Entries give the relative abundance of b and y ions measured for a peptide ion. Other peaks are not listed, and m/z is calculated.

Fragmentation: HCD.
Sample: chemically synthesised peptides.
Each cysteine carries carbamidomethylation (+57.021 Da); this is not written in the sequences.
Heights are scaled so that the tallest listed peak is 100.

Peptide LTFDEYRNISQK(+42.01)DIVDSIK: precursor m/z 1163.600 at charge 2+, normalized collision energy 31
147.113 65 y1
215.139 27 b2
260.197 30 y2
347.229 100 y3
462.256 82 y4
477.234 7 b4
561.324 56 y5
674.408 51 y6
769.386 10 b12^2
789.435 20 y7
826.899 77 b13^2
860.965 10 y14^2
925.486 44 y15^2
1039.484 13 b8
1152.568 77 b9
1174.631 31 y10
1239.600 33 b10
1367.659 50 b11
1401.758 9 y12
1537.765 13 b12
1652.792 71 b13
1765.875 11 b14

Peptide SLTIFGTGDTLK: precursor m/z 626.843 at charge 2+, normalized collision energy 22
147.113 3 y1
201.123 36 b2
260.197 2 y2
302.171 45 b3
361.245 3 y3
415.255 22 b4
419.719 3 y8^2
476.271 7 y4
526.785 27 y10^2
533.293 10 y5
562.324 11 b5
583.327 2 y11^2
619.345 2 b6
634.341 10 y6
691.362 68 y7
720.393 1 b7
838.430 100 y8
951.515 23 y9
1052.562 29 y10

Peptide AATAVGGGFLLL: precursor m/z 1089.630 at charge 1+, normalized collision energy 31
143.081 4 b2
244.129 31 b3
245.186 11 y2
315.166 96 b4
358.270 9 y3
414.235 65 b5
471.256 15 b6
505.338 4 y4
528.278 14 b7
585.299 67 b8
676.403 11 y7
732.367 100 b9
775.471 6 y8
845.452 49 b10
958.536 13 b11

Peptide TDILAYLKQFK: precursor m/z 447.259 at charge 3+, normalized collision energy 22
217.082 26 b2
330.166 3 b3
413.745 3 y6^2
422.240 1 y3
449.263 17 y7^2
505.805 45 y8^2
550.335 3 y4
562.347 100 y9^2
619.861 54 y10^2
663.419 3 y5
826.482 4 y6
897.519 7 y7
1010.603 1 y8

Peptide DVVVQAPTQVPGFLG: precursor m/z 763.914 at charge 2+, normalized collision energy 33
189.123 24 y2
215.103 39 b2
314.171 62 b3
336.192 5 y3
413.239 19 b4
490.266 100 y5
541.298 7 b5
589.334 8 y6
612.335 30 b6
810.436 3 b8
915.493 6 y9
938.494 5 b9
986.531 2 y10
1037.563 12 b10
1191.637 1 b12

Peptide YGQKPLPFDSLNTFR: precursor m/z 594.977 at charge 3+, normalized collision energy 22
175.119 4 y1
221.092 12 b2
269.143 2 y4^2
322.187 8 y2
325.685 5 y5^2
344.195 3 b6^2
349.151 9 b3
369.201 8 y6^2
392.721 45 b7^2
423.235 19 y3
426.714 5 y7^2
466.255 23 b8^2
477.246 4 b4
523.769 38 b9^2
537.278 100 y4
548.775 58 y9^2
567.285 31 b10^2
574.298 4 b5
623.827 8 b11^2
650.362 29 y5
653.843 5 y11^2
680.848 5 b12^2
687.382 60 b6
717.891 12 y12^2
731.372 2 b13^2
737.394 46 y6
781.920 11 y13^2
784.435 2 b7
810.431 28 y14^2
852.421 56 y7
931.504 13 b8
999.489 19 y8
1046.531 11 b9
1096.542 6 y9
1133.563 10 b10
1246.647 2 b11
1306.679 2 y11

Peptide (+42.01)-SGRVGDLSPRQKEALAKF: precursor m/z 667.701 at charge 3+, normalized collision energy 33
166.086 5 y1
183.113 2 y3^2
294.181 42 y2
343.172 6 b3
364.190 2 b7^2
365.218 11 y3
442.241 2 b4
499.262 5 b5
534.283 6 b10^2
594.348 4 y10^2
614.289 90 b6
662.360 19 b12^2
694.406 13 y12^2
726.881 21 b13^2
727.373 25 b7
762.400 33 b14^2
780.431 4 y14^2
814.405 8 b8
818.942 58 b15^2
854.460 100 b16^2
918.508 4 b17^2